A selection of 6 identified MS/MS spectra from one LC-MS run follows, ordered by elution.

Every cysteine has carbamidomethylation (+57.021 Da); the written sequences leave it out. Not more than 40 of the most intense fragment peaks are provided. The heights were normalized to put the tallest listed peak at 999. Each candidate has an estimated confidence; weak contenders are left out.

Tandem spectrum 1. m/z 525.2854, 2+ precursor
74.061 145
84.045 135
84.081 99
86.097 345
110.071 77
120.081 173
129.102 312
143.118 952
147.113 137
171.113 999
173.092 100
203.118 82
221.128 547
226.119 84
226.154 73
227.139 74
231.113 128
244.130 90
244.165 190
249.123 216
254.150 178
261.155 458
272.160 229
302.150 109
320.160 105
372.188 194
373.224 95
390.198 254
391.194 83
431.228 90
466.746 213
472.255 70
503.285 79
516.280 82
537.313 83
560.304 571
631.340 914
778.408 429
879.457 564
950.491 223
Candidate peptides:
1. VATFAGIENK	99%
Labelled peaks: 147.11: y1; 261.16: y2; 390.20: y3; 503.29: y4; 560.30: y5; 631.34: y6; 778.41: y7; 879.46: y8; 950.49: y9; 171.11: b2; 272.16: b3; 129.10: y1-H2O; 244.13: y2-NH3; 372.19: y3-H2O; 431.23: y8-H2O++; 466.75: y9-H2O++; 254.15: b3-H2O; 472.26: b5-H2O; 143.12: a2; 244.17: a3; 516.28: prec-H2O++; 173.09: int. AT; 221.13: int. TF-CO; 231.11: int. TF-H2O; 249.12: int. TF; 302.15: int. ATF-H2O; 320.16: int. ATF; 391.19: int. ATFA; 74.06: imm(T); 84.05: imm(E-H2O); 84.08: imm(K-NH3); 86.10: imm(L/I); 120.08: imm(F)

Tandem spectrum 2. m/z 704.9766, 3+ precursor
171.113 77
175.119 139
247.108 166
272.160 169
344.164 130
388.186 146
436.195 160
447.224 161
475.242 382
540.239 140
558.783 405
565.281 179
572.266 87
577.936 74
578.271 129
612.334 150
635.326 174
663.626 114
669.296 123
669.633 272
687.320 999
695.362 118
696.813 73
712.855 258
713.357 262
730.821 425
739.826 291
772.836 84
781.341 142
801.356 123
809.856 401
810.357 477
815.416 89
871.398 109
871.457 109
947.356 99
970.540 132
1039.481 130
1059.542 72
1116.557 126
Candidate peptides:
1. (+42.01)-QYLGMSCDGPFKPDHYR	90%
Labelled peaks: 175.12: y1; 475.24: y3; 687.32: y5; 344.16: y5++; 815.42: y6; 1059.54: y8; 1116.56: y9; 558.78: y9++; 739.83: y12++; 447.22: b3; 730.82: y12-H2O++; 171.11: int. LG

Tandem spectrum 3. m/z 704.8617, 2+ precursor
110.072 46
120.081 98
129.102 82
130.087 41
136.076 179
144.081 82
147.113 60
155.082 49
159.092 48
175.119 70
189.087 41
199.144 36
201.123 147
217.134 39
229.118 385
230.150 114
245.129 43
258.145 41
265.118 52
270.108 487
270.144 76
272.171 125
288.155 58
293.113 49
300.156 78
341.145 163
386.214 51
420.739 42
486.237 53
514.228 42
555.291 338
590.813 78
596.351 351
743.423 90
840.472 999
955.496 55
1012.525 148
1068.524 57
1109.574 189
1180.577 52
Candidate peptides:
1. IDAPGDPFPLNPR	99%
Labelled peaks: 175.12: y1; 272.17: y2; 386.21: y3; 596.35: y5; 743.42: y6; 840.47: y7; 420.74: y7++; 955.50: y8; 1012.53: y9; 1109.57: y10; 555.29: y10++; 590.81: y11++; 229.12: b2; 300.16: b3; 201.12: a2; 155.08: int. PG; 217.13: int. PF-CO; 245.13: int. PF; 270.11: int. PGD; 341.15: int. DAPG; 514.23: int. PGDPF; 120.08: imm(F)

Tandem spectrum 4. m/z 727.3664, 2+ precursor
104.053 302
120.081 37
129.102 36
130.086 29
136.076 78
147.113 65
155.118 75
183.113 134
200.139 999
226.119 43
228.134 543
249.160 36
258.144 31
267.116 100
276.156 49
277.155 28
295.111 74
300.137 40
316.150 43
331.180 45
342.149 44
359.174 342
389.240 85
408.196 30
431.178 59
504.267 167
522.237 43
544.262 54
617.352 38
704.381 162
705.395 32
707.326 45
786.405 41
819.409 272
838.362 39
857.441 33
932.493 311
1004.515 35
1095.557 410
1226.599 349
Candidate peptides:
1. NLMYIDSIDLEK	99%
Labelled peaks: 147.11: y1; 276.16: y2; 389.24: y3; 504.27: y4; 617.35: y5; 704.38: y6; 819.41: y7; 932.49: y8; 1095.56: y9; 1226.60: y10; 228.13: b2; 359.17: b3; 522.24: b4; 129.10: y1-H2O; 130.09: y1-NH3; 258.14: y2-H2O; 342.15: b3-NH3; 200.14: a2; 331.18: a3; 249.16: int. YI-CO; 267.12: int. MY-CO; 277.16: int. YI; 295.11: int. MY; 316.15: int. IDS; 408.20: int. LMY; 431.18: int. DSID; 104.05: imm(M); 136.08: imm(Y)

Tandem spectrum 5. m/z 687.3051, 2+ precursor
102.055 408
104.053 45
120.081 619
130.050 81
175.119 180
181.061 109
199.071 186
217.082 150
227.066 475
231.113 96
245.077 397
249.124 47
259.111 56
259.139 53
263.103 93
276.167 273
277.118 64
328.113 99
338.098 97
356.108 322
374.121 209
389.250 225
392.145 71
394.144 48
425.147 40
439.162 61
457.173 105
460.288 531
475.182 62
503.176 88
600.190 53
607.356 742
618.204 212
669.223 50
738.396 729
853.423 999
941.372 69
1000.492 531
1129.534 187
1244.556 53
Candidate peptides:
1. EDEFDMFALTR	99%
Labelled peaks: 175.12: y1; 276.17: y2; 389.25: y3; 460.29: y4; 607.36: y5; 738.40: y6; 853.42: y7; 1000.49: y8; 1129.53: y9; 1244.56: y10; 245.08: b2; 374.12: b3; 259.14: y2-NH3; 227.07: b2-H2O; 356.11: b3-H2O; 503.18: b4-H2O; 618.20: b5-H2O; 102.06: a1; 217.08: a2; 249.12: int. EF-CO; 263.10: int. FD; 277.12: int. EF; 392.15: int. DEF; 394.14: int. FDM; 104.05: imm(M); 120.08: imm(F)

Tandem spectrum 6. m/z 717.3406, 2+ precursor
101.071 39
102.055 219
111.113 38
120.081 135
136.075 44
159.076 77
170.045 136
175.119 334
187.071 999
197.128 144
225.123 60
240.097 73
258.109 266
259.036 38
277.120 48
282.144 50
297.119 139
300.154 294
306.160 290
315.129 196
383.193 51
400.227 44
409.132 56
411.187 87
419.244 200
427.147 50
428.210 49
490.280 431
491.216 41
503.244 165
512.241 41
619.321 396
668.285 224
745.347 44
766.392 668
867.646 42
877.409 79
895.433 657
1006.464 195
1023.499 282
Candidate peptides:
1. (-17.03)-QIGEQEFEALMR	99%
Labelled peaks: 175.12: y1; 306.16: y2; 419.24: y3; 490.28: y4; 619.32: y5; 766.39: y6; 895.43: y7; 1023.50: y8; 225.12: b2; 282.14: b3; 411.19: b4; 668.29: b6; 1006.46: y8-NH3; 503.24: y8-H2O++; 197.13: a2; 383.19: a4; 159.08: int. GE-CO; 187.07: int. GE; 240.10: int. EQ-H2O; 258.11: int. EQ; 277.12: int. EF; 297.12: int. GEQ-H2O; 300.15: int. IGE; 315.13: int. GEQ; 428.21: int. IGEQ; 101.07: imm(Q); 102.06: imm(E); 120.08: imm(F)

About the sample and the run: The sample comes from Homo sapiens. Fragmentation was carried out by HCD.